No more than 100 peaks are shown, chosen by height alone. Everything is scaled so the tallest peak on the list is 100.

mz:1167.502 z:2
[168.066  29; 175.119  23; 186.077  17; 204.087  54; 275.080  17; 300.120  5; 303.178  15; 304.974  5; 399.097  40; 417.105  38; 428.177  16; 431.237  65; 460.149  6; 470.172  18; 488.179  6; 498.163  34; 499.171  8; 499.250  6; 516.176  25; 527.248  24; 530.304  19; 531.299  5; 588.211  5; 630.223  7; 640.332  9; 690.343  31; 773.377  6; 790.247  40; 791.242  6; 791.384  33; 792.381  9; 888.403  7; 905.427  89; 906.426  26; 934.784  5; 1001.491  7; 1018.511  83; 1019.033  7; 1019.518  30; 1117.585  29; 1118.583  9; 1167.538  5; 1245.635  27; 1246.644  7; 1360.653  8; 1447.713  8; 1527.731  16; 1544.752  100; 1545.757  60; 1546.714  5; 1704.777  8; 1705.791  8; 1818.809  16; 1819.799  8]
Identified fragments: 175.119 = y1 +R | 303.178 = y2 +Q | 431.237 = y4 +GA | 530.304 = y5 +V | 690.343 = y6 +C[Carbamidomethyl] | 791.384 = y7 +T | 905.427 = y8 +N | 1018.511 = y9 +I | 1117.585 = y10 +V | 1245.635 = y11 +Q | 1360.653 = y12 +D | 1447.713 = y13 +S | 1544.752 = y14 +P | 1704.777 = y15 +C[Carbamidomethyl] | 1818.809 = y16 +N | 417.105 = b4 | 516.176 = b5 +V | 630.223 = b6 +N | 790.247 = b7 +C[Carbamidomethyl] | 773.377 = y7-H2O | 888.403 = y8-NH3 | 1001.491 = y9-NH3 | 1527.731 = y14-NH3 | 399.097 = b4-H2O | 498.163 = b5-H2O | 488.179 = a5 | 275.080 = internal-NC[Carbamidomethyl] | 300.120 = internal-PSD | 428.177 = internal-PSDQ | 460.149 = internal-C[Carbamidomethyl]PSD | 527.248 = internal-PSDQV | 640.332 = internal-PSDQVI | 499.171 = b5-H2O isotope | 792.381 = y7 isotope | 906.426 = y8 isotope | 1019.518 = y9 isotope | 1118.583 = y10 isotope | 1246.644 = y11 isotope | 1545.757 = y14 isotope | 1705.791 = y15 isotope | 1819.799 = y16 isotope
Suggested sequence: C[Pyro-carbamidomethyl]DGTVNC[Carbamidomethyl]PSDQVINTC[Carbamidomethyl]VGAQR, 70%

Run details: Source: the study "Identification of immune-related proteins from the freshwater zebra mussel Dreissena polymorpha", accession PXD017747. Sample origin: Dreissena polymorpha. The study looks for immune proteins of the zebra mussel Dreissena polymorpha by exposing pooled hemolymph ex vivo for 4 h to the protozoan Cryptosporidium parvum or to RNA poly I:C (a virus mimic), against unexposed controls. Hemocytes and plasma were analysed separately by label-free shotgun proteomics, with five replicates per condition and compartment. Digest: trypsin. Data were collected on Q Exactive HF.